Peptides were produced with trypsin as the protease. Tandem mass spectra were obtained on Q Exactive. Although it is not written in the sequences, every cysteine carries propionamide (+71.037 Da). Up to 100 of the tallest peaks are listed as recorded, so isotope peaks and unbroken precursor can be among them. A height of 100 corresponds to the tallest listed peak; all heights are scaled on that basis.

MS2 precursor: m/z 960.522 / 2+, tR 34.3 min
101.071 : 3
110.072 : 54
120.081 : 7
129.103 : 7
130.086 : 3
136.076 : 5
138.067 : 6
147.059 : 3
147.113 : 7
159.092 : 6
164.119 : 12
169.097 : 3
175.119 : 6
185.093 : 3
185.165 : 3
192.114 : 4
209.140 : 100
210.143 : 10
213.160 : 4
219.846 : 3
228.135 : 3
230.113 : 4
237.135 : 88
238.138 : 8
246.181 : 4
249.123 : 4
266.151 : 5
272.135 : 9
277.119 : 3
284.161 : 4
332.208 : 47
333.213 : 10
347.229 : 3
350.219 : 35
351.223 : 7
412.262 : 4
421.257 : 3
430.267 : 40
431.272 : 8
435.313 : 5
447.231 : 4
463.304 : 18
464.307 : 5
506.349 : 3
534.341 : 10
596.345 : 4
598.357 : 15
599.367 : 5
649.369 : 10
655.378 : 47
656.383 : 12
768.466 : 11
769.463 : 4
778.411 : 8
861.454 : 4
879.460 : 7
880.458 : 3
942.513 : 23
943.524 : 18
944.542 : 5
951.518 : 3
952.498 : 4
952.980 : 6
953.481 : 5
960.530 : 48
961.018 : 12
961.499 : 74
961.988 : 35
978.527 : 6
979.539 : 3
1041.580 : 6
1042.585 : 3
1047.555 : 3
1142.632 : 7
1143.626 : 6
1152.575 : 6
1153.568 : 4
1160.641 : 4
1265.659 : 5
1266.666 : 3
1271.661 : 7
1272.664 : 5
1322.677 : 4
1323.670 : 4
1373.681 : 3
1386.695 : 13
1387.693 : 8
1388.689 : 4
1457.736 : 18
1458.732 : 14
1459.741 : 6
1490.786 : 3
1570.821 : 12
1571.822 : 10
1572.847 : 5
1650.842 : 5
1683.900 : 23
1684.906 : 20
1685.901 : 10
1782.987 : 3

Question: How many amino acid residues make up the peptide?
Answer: 18 residues in total.

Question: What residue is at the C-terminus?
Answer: Lysine, symbol K.

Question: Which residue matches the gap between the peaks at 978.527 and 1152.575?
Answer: Spacing 174.048 -> cysteine (C) with propionamide, residue mass 174.046.

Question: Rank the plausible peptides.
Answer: HVLLADETVCIGPAPSVK
Assignment confidence: 99%

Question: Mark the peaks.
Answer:
* 110.072 = imm. H
* 129.103 = y1-H2O
* 130.086 = y1-NH3
* 147.113 = y1
* 169.097 = int(PA)
* 185.093 = int(PS)
* 185.165 = int(VL-CO)
* 209.140 = a2
* 210.143 = a2 M+1
* 213.160 = int(VL)
* 237.135 = b2
* 238.138 = b2 M+1
* 246.181 = y2
* 266.151 = int(PAP)
* 284.161 = int(PSV)
* 332.208 = b3-H2O
* 333.213 = b3-H2O M+1
* 350.219 = b3
* 351.223 = b3 M+1
* 430.267 = y4
* 431.272 = y4 M+1
* 463.304 = b4
* 464.307 = b4 M+1
* 506.349 = a5
* 534.341 = b5
* 598.357 = y6
* 649.369 = b6
* 655.378 = y7
* 656.383 = y7 M+1
* 768.466 = y8
* 769.463 = y8 M+1
* 778.411 = b7
* 861.454 = b8-H2O
* 879.460 = b8
* 880.458 = b8 M+1
* 942.513 = y9
* 943.524 = y9 M+1
* 951.518 = prec-H2O++
* 978.527 = b9
* 979.539 = b9 M+1
* 1041.580 = y10
* 1042.585 = y10 M+1
* 1142.632 = y11
* 1143.626 = y11 M+1
* 1152.575 = b10
* 1153.568 = b10 M+1
* 1265.659 = b11
* 1266.666 = b11 M+1
* 1271.661 = y12
* 1272.664 = y12 M+1
* 1322.677 = b12
* 1323.670 = b12 M+1
* 1386.695 = y13
* 1387.693 = y13 M+1
* 1388.689 = y13 M+2
* 1457.736 = y14
* 1458.732 = y14 M+1
* 1459.741 = y14 M+2
* 1570.821 = y15
* 1571.822 = y15 M+1
* 1683.900 = y16
* 1684.906 = y16 M+1
* 1685.901 = y16 M+2
* 1782.987 = y17

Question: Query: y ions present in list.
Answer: y1, y2, y4, y6, y7, y8, y9, y10, y11, y12, y13, y14, y15, y16 and y17.

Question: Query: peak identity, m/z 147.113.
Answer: The signal at m/z 147.113 corresponds to y1, namely the last residue (K), charge 1+.

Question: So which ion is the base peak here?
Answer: The annotation at m/z 209.140 is a2, which stands for the first 2 residues (HV), charge 1+, minus CO.